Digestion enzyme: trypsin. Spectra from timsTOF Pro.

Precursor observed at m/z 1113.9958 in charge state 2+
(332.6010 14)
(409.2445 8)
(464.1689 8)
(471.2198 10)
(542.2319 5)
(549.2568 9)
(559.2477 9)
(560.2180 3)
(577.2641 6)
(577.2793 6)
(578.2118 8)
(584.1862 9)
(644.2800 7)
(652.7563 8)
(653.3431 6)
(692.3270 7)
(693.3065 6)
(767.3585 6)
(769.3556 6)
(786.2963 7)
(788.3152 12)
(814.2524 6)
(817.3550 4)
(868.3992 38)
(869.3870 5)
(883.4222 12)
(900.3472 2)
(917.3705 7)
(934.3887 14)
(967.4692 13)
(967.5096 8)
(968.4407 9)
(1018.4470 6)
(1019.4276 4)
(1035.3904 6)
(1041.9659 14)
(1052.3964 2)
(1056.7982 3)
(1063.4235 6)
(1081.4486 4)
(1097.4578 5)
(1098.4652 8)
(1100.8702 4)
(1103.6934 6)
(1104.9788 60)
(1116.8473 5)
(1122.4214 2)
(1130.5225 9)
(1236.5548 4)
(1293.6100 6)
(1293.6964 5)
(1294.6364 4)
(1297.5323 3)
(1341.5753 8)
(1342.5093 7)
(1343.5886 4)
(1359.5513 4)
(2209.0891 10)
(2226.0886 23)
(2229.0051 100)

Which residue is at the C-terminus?
Lysine, written K.

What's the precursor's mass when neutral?
The neutral mass is 2225.977 Da, from (m/z − 1.00728) × 2.

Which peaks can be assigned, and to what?
y3 = 409.24, y6 = 767.36, y7 = 868.40, y8 = 967.47, y9 = 1130.52, y10 = 1293.61, y16^2+ = 968.44, y17^2+ = 1041.97, b5 = 464.17, b6 = 577.26, b9 = 934.39, b10 = 1097.46, y13-NH3^2+ = 817.36, b6-H2O = 559.25, b8-NH3 = 788.32, b9-NH3 = 917.37, b12-H2O = 1341.58, parent-H2O^2+ = 1104.98, LNNE internal = 471.22

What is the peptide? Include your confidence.
GSFGDLNNEYYVTDENYVK (99%)

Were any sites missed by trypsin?
None.